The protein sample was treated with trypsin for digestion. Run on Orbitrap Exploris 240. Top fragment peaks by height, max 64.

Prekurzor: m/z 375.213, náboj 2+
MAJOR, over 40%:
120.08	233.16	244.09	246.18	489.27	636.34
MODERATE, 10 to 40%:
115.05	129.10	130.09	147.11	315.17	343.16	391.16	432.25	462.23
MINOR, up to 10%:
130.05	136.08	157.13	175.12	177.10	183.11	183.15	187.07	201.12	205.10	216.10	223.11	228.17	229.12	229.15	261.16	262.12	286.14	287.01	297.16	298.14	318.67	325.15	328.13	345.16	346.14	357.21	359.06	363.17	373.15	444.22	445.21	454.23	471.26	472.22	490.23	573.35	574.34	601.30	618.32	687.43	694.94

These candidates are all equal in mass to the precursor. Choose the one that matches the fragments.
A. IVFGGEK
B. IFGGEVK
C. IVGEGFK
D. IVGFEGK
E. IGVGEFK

The answer is B, IFGGEVK.

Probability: 0.99
Fragment annotation: y1 = 147.11, y2 = 246.18, y4 = 432.25, y5 = 489.27, y6 = 636.34, y6²⁺ = 318.67, b2 = 261.16, y1-H2O = 129.10, y1-NH3 = 130.09, y2-H2O = 228.17, y2-NH3 = 229.15, y3-H2O = 357.21, y5-H2O = 471.26, y6-H2O = 618.32, a2 = 233.16, internal GG = 115.05, internal FG-CO = 177.10, internal GE = 187.07, internal EV-CO = 201.12, internal FG = 205.10, internal EV = 229.12, internal GGE = 244.09, internal FGG = 262.12, internal GEV = 286.14, internal GGEV = 343.16, internal FGGE = 391.16, immonium F = 120.08